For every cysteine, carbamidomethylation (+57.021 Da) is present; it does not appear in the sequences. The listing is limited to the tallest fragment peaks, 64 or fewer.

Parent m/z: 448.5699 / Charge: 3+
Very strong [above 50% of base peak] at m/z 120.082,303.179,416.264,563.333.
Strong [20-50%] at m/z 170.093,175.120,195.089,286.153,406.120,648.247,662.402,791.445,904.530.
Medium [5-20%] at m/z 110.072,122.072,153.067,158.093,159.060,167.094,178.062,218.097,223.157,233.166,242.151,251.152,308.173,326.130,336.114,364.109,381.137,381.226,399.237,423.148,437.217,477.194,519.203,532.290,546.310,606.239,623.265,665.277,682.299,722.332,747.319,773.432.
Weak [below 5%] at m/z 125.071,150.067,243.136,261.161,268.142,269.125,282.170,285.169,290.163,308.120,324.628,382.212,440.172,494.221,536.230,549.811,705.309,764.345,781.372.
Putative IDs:
- NMGHIEVFLQR, probability 0.99
Mods: none; Molecular formula: C59H94N18O16S; Matched intensity: 74%; Bond coverage: 8 of 10; From protein: Glomulin (GLMN, Q92990); Organism: Homo sapiens; Precursor neutral mass: 1342.688 Da
Peak assignments: y3 416.264, y4 563.333, Imm-F 120.082, y2 303.179, y6 791.445, internal GH 195.089, y7 904.530, y1 175.120, y5 662.402, y2-NH3 286.153, Imm-H 110.072, internal GHI 308.173, internal GH-CO 167.094, a2 218.097, internal FL-CO 233.166, internal MGH 326.130, b6-NH3 665.277, internal GHIE 437.217, b4-NH3 423.148, internal HI 251.152, internal LQ 242.151, b6 682.299, y6-H2O 773.432, internal HI-CO 223.157, y3-NH3 399.237, y4-NH3 546.310, y1-NH3 158.093, b4 440.172, y4++ 282.170, y9++ 549.811, y2-H2O 285.169, internal IE 243.136, b5-NH3 536.230, b7 781.372, b7-NH3 764.345, internal FL 261.161

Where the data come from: Organism of origin: Homo sapiens. Fragmentation: HCD.